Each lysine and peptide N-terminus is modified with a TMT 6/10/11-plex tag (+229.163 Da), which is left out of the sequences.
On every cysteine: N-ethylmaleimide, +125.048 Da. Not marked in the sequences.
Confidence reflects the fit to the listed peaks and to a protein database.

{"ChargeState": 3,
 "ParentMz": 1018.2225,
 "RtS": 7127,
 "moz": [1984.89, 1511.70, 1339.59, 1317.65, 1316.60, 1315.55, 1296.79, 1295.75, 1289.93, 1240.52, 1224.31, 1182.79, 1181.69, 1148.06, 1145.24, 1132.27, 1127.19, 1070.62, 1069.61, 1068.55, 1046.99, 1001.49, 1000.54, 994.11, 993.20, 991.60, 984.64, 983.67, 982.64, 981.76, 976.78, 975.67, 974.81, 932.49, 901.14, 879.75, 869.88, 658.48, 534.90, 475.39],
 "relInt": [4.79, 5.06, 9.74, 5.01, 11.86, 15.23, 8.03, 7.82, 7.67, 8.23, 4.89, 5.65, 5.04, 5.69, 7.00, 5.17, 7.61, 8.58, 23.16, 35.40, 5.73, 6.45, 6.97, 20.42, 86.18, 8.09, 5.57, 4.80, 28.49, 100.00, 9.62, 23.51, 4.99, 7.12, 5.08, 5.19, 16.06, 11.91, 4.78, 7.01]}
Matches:
#1 VTVEDQNDNAPVFVNLPYYAVVK (confidence 90%)
Mods: only the fixed ones; Elemental formula: C135[13C]8H220N30[15N]2O41; Monoisotopic mass: 3051.6323 Da; Explained intensity: 47%; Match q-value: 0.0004; Protein: FAT atypical cadherin 1 (Fat1, A0A1L1SQU7); Neutral mass: 3051.646 Da; Residues the ladder does not order: V1-E4, D5-A10, P11-V12, F13-V14, P17-A20
Interpreted peaks: 475.39 y2 | 534.90 y7++ | 658.48 b4 | 869.88 y13++ | 879.75 b14++ | 993.20 b16++ | 1068.55 y7 | 1069.61 y7 M+1 | 1181.69 y8 | 1240.52 b20++ | 1289.93 b21++ | 1295.75 y9 | 1315.55 b10 | 1316.60 b10 M+1 | 1339.59 b22++ | 1511.70 b12 | 1984.89 b16

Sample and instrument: Derived from Mus musculus. The digestion used trypsin. The spectra come from LTQ Orbitrap Velos, and fragmentation was by CID. The fragment scans are low resolution (about ±0.5 m/z).